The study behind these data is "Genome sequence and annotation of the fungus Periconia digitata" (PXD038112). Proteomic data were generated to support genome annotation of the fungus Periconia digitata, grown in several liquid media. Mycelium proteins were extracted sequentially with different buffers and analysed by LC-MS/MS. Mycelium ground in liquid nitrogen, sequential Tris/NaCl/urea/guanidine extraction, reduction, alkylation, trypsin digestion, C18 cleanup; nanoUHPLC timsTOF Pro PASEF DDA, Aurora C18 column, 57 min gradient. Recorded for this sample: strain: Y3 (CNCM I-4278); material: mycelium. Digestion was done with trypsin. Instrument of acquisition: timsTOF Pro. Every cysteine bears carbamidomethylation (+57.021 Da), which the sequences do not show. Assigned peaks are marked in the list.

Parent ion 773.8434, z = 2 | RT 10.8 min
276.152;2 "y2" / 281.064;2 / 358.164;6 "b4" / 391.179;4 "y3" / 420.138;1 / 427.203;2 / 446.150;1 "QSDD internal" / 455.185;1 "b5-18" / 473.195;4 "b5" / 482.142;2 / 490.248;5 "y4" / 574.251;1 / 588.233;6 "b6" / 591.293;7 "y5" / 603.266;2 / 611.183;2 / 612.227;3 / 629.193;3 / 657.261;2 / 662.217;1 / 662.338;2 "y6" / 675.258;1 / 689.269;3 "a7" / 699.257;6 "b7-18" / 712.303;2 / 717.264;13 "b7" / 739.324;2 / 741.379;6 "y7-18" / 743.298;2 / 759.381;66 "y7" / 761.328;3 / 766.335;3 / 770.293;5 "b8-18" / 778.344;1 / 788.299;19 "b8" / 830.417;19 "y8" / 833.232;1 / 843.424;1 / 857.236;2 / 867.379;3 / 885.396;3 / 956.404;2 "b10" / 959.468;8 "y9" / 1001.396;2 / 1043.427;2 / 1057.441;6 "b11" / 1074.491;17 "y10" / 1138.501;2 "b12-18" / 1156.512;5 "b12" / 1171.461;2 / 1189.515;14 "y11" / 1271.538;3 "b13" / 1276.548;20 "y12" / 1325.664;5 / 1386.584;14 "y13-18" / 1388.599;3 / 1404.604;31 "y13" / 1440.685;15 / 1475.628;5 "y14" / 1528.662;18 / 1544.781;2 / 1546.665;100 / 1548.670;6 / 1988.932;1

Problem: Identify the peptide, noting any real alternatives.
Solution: AAQSDDEAPATVDEK
Confidence: 0.99

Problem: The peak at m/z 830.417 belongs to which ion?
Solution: Peak at m/z 830.417, assigned y8: the last 8 residues (APATVDEK), charge 1+.

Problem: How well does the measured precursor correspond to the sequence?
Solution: The computed m/z is 773.8470; the error is therefore -4.7 ppm.

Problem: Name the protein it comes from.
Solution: Uncharacterized protein (PDIGIT_LOCUS15245, A0A9W4UX82), residues 542 to 556.

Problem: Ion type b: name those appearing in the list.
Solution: b4, b5, b6, b7, b8, b10, b11, b12 and b13.